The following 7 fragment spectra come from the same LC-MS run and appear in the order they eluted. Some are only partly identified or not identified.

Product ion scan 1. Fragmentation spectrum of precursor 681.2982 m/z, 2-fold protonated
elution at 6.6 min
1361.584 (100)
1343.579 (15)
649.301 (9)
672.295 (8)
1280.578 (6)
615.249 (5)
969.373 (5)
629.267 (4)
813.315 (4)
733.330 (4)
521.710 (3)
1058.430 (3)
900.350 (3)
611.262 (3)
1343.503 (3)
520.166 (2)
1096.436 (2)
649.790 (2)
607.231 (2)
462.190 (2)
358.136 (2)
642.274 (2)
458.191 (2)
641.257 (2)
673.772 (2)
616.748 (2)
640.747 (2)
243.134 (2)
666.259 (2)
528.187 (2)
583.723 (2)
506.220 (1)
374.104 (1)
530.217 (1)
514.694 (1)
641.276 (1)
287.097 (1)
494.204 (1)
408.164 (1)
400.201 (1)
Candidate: HTFNEPM[Oxidation]NNNK (60%)
Matched peaks:
1361.584 (100) [precursor]
1343.579 (15) [none]
649.301 (9) [precursor-CH4SO 2+]
672.295 (8) [precursor-H2O 2+]
1280.578 (6) [none]
615.249 (5) [none]
969.373 (5) [b8-H2O]
629.267 (4) [b5]
813.315 (4) [none]
733.330 (4) [y6]
521.710 (3) [none]
1058.430 (3) [none]
900.350 (3) [none]
611.262 (3) [b5-H2O]
1343.503 (3) [none]
520.166 (2) [none]
1096.436 (2) [none]
649.790 (2) [none]
607.231 (2) [none]
462.190 (2) [none]
358.136 (2) [none]
642.274 (2) [none]
458.191 (2) [none]
641.257 (2) [none]
673.772 (2) [none]
616.748 (2) [none]
640.747 (2) [none]
243.134 (2) [none]
666.259 (2) [none]
528.187 (2) [none]
583.723 (2) [none]
506.220 (1) [none]
374.104 (1) [none]
530.217 (1) [none]
514.694 (1) [none]
641.276 (1) [none]
287.097 (1) [none]
494.204 (1) [b8 2+]
408.164 (1) [none]
400.201 (1) [none]

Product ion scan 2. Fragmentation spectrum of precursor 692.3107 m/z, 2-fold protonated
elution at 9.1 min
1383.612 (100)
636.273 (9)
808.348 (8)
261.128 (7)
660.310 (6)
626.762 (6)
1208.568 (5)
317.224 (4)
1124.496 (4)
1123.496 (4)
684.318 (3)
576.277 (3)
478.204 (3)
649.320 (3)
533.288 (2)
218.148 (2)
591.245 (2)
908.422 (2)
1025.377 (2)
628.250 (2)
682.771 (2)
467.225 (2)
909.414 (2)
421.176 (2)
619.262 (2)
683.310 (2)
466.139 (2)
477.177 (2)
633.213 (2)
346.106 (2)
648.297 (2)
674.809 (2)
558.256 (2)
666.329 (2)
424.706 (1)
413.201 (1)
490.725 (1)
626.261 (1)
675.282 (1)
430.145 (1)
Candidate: IM[Oxidation]SEVC[Carbamidomethyl]DSEVAK (90%)
Matched peaks:
1383.612 (100) [precursor]
636.273 (9) [none]
808.348 (8) [y7]
261.128 (7) [b2]
660.310 (6) [precursor-CH4SO 2+]
626.762 (6) [y11-H2O 2+]
1208.568 (5) [none]
317.224 (4) [y3]
1124.496 (4) [y10 M+1]
1123.496 (4) [y10]
684.318 (3) [none]
576.277 (3) [b5]
478.204 (3) [none]
649.320 (3) [none]
533.288 (2) [y5]
218.148 (2) [y2]
591.245 (2) [none]
908.422 (2) [none]
1025.377 (2) [none]
628.250 (2) [none]
682.771 (2) [none]
467.225 (2) [none]
909.414 (2) [none]
421.176 (2) [none]
619.262 (2) [none]
683.310 (2) [precursor-H2O 2+]
466.139 (2) [none]
477.177 (2) [none]
633.213 (2) [none]
346.106 (2) [none]
648.297 (2) [none]
674.809 (2) [none]
558.256 (2) [b5-H2O]
666.329 (2) [none]
424.706 (1) [none]
413.201 (1) [b4-CH4SO]
490.725 (1) [none]
626.261 (1) [none]
675.282 (1) [none]
430.145 (1) [none]

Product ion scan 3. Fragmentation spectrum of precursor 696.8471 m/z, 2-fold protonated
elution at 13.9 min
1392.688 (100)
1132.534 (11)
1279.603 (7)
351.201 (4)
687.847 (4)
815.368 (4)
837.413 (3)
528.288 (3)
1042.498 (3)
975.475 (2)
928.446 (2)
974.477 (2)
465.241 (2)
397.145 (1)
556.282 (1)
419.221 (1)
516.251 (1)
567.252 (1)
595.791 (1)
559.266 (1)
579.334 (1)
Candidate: LFTGHGSDINFGK (99%)
Matched peaks:
1392.688 (100) [precursor]
1132.534 (11) [y11]
1279.603 (7) [y12]
351.201 (4) [y3]
687.847 (4) [precursor-H2O 2+]
815.368 (4) [b8]
837.413 (3) [y8]
528.288 (3) [a5]
1042.498 (3) [b10]
975.475 (2) [none]
928.446 (2) [b9]
974.477 (2) [y9]
465.241 (2) [y4]
397.145 (1) [internal HGSD]
556.282 (1) [b5]
419.221 (1) [b4]
516.251 (1) [y10 2+]
567.252 (1) [none]
595.791 (1) [none]
559.266 (1) [none]
579.334 (1) [none]

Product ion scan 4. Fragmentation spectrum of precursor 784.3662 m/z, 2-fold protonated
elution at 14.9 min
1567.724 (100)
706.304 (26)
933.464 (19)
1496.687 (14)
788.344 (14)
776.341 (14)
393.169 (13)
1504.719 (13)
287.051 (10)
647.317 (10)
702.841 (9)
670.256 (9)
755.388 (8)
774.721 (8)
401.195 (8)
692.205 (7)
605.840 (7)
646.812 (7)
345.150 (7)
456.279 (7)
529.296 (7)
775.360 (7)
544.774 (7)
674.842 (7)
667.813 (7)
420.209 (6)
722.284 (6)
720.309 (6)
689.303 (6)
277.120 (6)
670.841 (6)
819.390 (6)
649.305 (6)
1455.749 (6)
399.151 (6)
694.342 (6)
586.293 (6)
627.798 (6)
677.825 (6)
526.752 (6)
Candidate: YTGAENLLAM[Oxidation]EDPK (90%)
Matched peaks:
1567.724 (100) [precursor]
706.304 (26) [y6]
933.464 (19) [b9]
1496.687 (14) [none]
788.344 (14) [none]
776.341 (14) [none]
393.169 (13) [none]
1504.719 (13) [none]
287.051 (10) [none]
647.317 (10) [none]
702.841 (9) [y13 2+]
670.256 (9) [none]
755.388 (8) [y7-CH4SO]
774.721 (8) [none]
401.195 (8) [y7-H2O 2+]
692.205 (7) [none]
605.840 (7) [none]
646.812 (7) [none]
345.150 (7) [none]
456.279 (7) [none]
529.296 (7) [none]
775.360 (7) [precursor-H2O 2+]
544.774 (7) [none]
674.842 (7) [none]
667.813 (7) [none]
420.209 (6) [none]
722.284 (6) [none]
720.309 (6) [none]
689.303 (6) [none]
277.120 (6) [none]
670.841 (6) [none]
819.390 (6) [y7]
649.305 (6) [none]
1455.749 (6) [none]
399.151 (6) [none]
694.342 (6) [none]
586.293 (6) [none]
627.798 (6) [none]
677.825 (6) [none]
526.752 (6) [none]

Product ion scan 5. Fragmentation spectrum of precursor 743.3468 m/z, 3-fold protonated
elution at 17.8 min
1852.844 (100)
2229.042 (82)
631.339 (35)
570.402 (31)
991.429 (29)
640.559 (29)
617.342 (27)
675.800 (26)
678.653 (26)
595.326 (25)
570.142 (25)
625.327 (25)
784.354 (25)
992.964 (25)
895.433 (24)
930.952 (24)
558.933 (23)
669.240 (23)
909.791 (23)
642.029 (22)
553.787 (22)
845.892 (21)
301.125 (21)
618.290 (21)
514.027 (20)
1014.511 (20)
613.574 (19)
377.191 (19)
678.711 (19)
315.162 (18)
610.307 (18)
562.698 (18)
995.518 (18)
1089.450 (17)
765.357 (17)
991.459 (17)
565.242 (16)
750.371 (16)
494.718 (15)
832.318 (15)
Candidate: FVEYPELHYADVTVDAGM[Oxidation]R (90%)
Matched peaks:
1852.844 (100) [y16]
2229.042 (82) [none]
631.339 (35) [none]
570.402 (31) [none]
991.429 (29) [none]
640.559 (29) [none]
617.342 (27) [none]
675.800 (26) [y12 2+]
678.653 (26) [none]
595.326 (25) [none]
570.142 (25) [none]
625.327 (25) [none]
784.354 (25) [none]
992.964 (25) [none]
895.433 (24) [none]
930.952 (24) [none]
558.933 (23) [none]
669.240 (23) [none]
909.791 (23) [none]
642.029 (22) [none]
553.787 (22) [none]
845.892 (21) [none]
301.125 (21) [none]
618.290 (21) [b5-H2O]
514.027 (20) [none]
1014.511 (20) [none]
613.574 (19) [none]
377.191 (19) [none]
678.711 (19) [none]
315.162 (18) [none]
610.307 (18) [none]
562.698 (18) [none]
995.518 (18) [none]
1089.450 (17) [none]
765.357 (17) [b6]
991.459 (17) [y17 2+]
565.242 (16) [y5]
750.371 (16) [none]
494.718 (15) [none]
832.318 (15) [none]

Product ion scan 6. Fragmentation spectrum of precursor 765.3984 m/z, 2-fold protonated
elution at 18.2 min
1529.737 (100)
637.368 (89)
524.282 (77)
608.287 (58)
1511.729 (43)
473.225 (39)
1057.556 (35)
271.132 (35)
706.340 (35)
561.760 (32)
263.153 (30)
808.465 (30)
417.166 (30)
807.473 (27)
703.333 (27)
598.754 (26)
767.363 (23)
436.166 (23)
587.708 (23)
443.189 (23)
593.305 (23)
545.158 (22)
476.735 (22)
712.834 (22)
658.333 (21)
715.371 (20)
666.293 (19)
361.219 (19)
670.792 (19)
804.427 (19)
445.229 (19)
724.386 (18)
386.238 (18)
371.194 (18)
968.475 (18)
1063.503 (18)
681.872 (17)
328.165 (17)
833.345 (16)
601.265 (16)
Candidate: TLEEYSGIIYVSR (99%)
Matched peaks:
1529.737 (100) [none]
637.368 (89) [y5]
524.282 (77) [y4]
608.287 (58) [none]
1511.729 (43) [none]
473.225 (39) [b4]
1057.556 (35) [y9]
271.132 (35) [none]
706.340 (35) [none]
561.760 (32) [none]
263.153 (30) [none]
808.465 (30) [none]
417.166 (30) [none]
807.473 (27) [y7]
703.333 (27) [none]
598.754 (26) [none]
767.363 (23) [none]
436.166 (23) [none]
587.708 (23) [none]
443.189 (23) [none]
593.305 (23) [none]
545.158 (22) [none]
476.735 (22) [none]
712.834 (22) [none]
658.333 (21) [y11 2+]
715.371 (20) [none]
666.293 (19) [none]
361.219 (19) [y3]
670.792 (19) [none]
804.427 (19) [none]
445.229 (19) [a4]
724.386 (18) [none]
386.238 (18) [none]
371.194 (18) [none]
968.475 (18) [none]
1063.503 (18) [none]
681.872 (17) [none]
328.165 (17) [none]
833.345 (16) [none]
601.265 (16) [none]

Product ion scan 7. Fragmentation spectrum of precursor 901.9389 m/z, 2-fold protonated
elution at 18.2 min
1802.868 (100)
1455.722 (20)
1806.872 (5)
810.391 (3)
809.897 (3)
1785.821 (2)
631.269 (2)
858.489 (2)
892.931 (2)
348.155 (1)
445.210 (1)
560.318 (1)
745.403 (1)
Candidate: SPYPGEQDALGQLNWK (90%)
Matched peaks:
1802.868 (100) [precursor]
1455.722 (20) [y13]
1806.872 (5) [none]
810.391 (3) [none]
809.897 (3) [y14 2+]
1785.821 (2) [none]
631.269 (2) [b6]
858.489 (2) [y7]
892.931 (2) [precursor-H2O 2+]
348.155 (1) [b3]
445.210 (1) [b4]
560.318 (1) [y4]
745.403 (1) [y6]

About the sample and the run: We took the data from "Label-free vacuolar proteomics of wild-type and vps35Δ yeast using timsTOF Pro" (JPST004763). Source organism: Saccharomyces cerevisiae. Vacuoles were isolated from wild-type and vps35 deletion Saccharomyces cerevisiae grown to stationary phase and analysed by label-free proteomics. The aim was to identify retromer cargoes that accumulate in vacuoles when the retromer subunit Vps35 is missing. Conditions of this sample: strain: BY4741; material: isolated vacuoles; genotype: wild type; time: stationary phase. The digest was prepared with trypsin. The spectra were recorded on timsTOF Pro.